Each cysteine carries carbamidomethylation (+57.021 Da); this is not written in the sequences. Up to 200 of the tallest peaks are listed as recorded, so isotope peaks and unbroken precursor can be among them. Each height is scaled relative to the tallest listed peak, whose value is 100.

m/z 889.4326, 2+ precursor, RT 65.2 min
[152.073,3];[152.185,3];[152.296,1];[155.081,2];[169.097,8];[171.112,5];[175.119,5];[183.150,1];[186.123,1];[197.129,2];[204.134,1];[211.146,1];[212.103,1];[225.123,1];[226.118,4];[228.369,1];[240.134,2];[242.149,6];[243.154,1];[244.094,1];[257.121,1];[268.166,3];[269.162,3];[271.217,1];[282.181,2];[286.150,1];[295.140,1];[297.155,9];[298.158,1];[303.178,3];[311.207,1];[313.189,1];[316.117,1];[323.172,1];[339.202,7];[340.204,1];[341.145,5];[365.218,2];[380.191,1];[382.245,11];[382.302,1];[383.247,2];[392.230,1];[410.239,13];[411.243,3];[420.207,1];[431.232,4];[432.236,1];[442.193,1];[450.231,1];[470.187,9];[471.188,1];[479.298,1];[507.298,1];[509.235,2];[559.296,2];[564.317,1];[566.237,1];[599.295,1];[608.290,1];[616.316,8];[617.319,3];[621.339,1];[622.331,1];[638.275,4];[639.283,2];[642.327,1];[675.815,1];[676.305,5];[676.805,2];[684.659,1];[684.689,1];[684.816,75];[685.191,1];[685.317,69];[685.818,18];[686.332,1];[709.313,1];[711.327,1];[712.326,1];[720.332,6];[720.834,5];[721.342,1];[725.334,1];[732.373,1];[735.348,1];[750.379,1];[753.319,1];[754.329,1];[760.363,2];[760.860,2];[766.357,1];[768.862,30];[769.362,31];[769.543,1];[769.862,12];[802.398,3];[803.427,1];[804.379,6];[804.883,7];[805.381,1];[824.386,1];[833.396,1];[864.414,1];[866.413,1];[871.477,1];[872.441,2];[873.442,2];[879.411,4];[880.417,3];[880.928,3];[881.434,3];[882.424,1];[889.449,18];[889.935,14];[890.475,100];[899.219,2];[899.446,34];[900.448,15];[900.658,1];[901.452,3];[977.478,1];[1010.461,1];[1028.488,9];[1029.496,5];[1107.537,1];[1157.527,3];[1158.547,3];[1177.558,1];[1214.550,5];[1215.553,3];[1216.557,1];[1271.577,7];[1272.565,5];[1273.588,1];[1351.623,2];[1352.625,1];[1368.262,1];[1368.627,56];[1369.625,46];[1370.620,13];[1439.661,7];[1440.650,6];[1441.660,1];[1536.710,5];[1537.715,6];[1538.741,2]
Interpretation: LGAPAPGGEEPWGQQQR
P(correct): 99%
Chemical formula: C77H116N24O25
Monoisotopic mass: 1776.8543 Da
Precursor mass error: -2.1 ppm
Explained intensity: 73%
Organism: Cricetulus griseus
Measured neutral mass: 1776.851 Da
Peak identities: 155.08 (int. PG); 169.10 (int. AP); 171.11 (b2); 175.12 (y1); 212.10 (int. PGG); 226.12 (int. GAP); 240.13 (int. APA); 242.15 (b3); 243.15 (b3 M+1); 244.09 (int. GGE); 286.15 (y2-NH3); 297.16 (int. GAPA); 298.16 (int. GAPA M+1); 303.18 (y2); 311.21 (a4); 323.17 (int. PAPG); 339.20 (b4); 340.20 (b4 M+1); 341.15 (int. PGGE); 380.19 (int. PAPGG); 382.25 (a5); 383.25 (a5 M+1); 392.23 (b5-H2O); 410.24 (b5); 411.24 (b5 M+1); 431.23 (y3); 432.24 (y3 M+1); 470.19 (int. PGGEE); 471.19 (int. PGGEE M+1); 479.30 (a6); 507.30 (b6); 509.24 (int. PAPGGE); 559.30 (y4); 564.32 (b7); 599.30 (y5-NH3); 616.32 (y5); 617.32 (y5 M+1); 621.34 (b8); 675.82 (y12-H2O 2+); 676.31 (y12-NH3 2+); 676.81 (y12-NH3 2+ M+1); 684.82 (y12 2+); 685.32 (y12 2+ M+1); 685.82 (y12 2+ M+2); 711.33 (y13-H2O 2+); 720.33 (y13 2+); 720.83 (y13 2+ M+1); 725.33 (int. PWGQQQ); 732.37 (b9-H2O); 750.38 (b9); 768.86 (y14 2+); 769.36 (y14 2+ M+1); 769.86 (y14 2+ M+2); 802.40 (y6); 804.38 (y15 2+); 804.88 (y15 2+ M+1); 805.38 (y15 2+ M+2); 824.39 (y16-NH3 2+); 879.41 (b10); 880.42 (b10 M+1); 882.42 (y7-NH3); 899.45 (y7); 900.45 (y7 M+1); 901.45 (y7 M+2); 1028.49 (y8); 1029.50 (y8 M+1); 1157.53 (y9); 1214.55 (y10); 1215.55 (y10 M+1); 1216.56 (y10 M+2); 1271.58 (y11); 1368.63 (y12); 1369.63 (y12 M+1); 1370.62 (y12 M+2); 1439.66 (y13); 1536.71 (y14); 1537.72 (y14 M+1)

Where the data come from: The material is from Cricetulus griseus. Sample details: strain: CHO-K1 (monoclonal antibody producing); material: cells; medium: SFM-II; treatment: 37 °C (no shift). The protein sample was treated with trypsin for digestion. Instrument used: Orbitrap Eclipse. Fragmentation used: HCD.